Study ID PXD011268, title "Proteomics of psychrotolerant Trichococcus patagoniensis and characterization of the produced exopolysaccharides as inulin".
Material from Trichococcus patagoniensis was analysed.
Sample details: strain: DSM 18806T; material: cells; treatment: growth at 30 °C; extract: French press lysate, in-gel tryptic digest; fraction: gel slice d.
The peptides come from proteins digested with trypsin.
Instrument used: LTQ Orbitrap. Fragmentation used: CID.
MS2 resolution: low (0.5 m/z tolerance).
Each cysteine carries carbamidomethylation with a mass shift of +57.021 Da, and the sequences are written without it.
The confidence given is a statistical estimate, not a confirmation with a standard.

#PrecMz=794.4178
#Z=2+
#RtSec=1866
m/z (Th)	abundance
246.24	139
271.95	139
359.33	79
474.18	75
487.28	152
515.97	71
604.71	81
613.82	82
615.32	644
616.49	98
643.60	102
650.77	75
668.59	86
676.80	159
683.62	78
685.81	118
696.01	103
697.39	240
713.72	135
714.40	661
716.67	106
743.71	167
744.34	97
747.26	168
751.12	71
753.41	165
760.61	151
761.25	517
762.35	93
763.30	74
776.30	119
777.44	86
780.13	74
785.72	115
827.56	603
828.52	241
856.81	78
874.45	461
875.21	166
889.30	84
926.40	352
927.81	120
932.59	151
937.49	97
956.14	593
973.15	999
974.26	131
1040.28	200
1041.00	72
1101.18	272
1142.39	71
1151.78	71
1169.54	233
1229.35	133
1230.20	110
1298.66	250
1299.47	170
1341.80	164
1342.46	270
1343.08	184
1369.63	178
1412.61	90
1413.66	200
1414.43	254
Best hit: M(ox)AAEENVLVQQIAR
Estimated probability: 0.99
PTMs: oxidation on M1
Theoretical neutral mass: 1586.8086 Da
Mass error: +7.8 ppm
Bonds covered: 11 of 13
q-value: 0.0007
Organism: Trichococcus patagoniensis
Precursor neutral mass: 1586.821 Da
Order not shown by the fragments: M1-A2, E5-N6
Peaks accounted for: y2 +AR = 246.24 | y3 +I = 359.33 | y4 +Q = 487.28 | y5 +Q = 615.32 | y6 +V = 714.40 | y7 +L = 827.56 | y8 +V = 926.40 | y10 +EN = 1169.54 | y11 +E = 1298.66 | y12 +A = 1369.63 | b7 = 761.25 | b8 +L = 874.45 | b9 +V = 973.15 | b11 +QQ = 1229.35 | b12 +I = 1342.46 | b13 +A = 1413.66 | y6-NH3 = 697.39 | y10-H2O = 1151.78 | b3-H2O = 271.95 | b7-NH3 = 744.34 | y5+i = 616.49 | b7+i = 762.35 | y7+i = 828.52 | b9+i = 974.26 | b11+i = 1230.20 | y11+i = 1299.47